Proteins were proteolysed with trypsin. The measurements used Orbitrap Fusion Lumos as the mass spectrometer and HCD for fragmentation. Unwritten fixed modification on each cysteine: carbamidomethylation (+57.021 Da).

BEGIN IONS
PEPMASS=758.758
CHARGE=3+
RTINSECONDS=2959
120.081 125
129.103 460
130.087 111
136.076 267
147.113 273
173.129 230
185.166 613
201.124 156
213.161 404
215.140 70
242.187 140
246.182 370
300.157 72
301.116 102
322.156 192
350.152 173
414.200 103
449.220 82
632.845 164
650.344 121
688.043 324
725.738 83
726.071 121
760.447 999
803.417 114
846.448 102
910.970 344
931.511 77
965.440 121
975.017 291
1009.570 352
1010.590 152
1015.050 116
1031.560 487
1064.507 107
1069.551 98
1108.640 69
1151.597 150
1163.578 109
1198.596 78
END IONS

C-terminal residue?
K, that is, lysine.

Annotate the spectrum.
129.103 [y(1)-H2O], 130.087 [y(1)-NH3], 136.076 [immonium Y], 147.113 [y(1)], 185.166 [a(2)], 213.161 [b(2)], 242.187 [int. LK], 246.182 [y(2)], 300.157 [int. ELG], 632.845 [y(11)²⁺], 650.344 [y(17)³⁺], 688.043 [y(18)³⁺], 725.738 [y(19)³⁺], 726.071 [y(19)³⁺ M+1], 803.417 [y(7)], 846.448 [y(15)²⁺], 910.970 [y(16)²⁺], 931.511 [y(8)], 975.017 [y(17)²⁺], 1010.590 [b(9)], 1015.050 [b(18)²⁺], 1031.560 [y(18)²⁺], 1151.597 [y(10)]

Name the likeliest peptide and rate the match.
VILKENIAELGYKDDVVEVK (confidence 99%)